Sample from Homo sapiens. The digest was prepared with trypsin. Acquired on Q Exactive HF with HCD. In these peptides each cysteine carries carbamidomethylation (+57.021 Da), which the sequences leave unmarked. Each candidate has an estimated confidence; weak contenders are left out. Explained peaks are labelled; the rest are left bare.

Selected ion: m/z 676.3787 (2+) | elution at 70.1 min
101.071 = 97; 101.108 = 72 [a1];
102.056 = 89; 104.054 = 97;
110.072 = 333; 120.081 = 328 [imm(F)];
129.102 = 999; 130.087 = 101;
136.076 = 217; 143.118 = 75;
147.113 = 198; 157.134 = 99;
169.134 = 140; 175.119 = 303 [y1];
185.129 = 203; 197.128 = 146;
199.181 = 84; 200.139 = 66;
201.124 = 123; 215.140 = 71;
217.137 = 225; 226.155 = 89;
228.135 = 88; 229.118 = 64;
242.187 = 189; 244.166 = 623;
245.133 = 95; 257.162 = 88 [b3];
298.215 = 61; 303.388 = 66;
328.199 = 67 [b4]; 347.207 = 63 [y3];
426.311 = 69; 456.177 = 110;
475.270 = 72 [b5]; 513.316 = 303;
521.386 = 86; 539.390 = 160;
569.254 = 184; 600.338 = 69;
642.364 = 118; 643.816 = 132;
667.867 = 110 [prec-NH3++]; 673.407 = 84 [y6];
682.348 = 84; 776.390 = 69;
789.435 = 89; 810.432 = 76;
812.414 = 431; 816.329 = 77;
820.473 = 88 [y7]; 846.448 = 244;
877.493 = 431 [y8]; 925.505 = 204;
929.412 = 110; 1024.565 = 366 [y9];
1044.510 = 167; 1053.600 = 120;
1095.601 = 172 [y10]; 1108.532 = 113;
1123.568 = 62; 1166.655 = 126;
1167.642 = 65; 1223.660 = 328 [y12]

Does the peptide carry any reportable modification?
No.

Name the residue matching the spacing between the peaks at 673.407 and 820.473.
The gap equals 147.066 and corresponds to phenylalanine (F), which has a residue mass of 147.068.

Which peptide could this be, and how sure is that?
KGAAFGFNVIATR, probability 99%

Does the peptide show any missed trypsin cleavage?
Yes: after K1 (1 in all).

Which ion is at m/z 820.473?
m/z 820.473 is assigned as y7, that is, the last 7 residues (FNVIATR), charge 1+.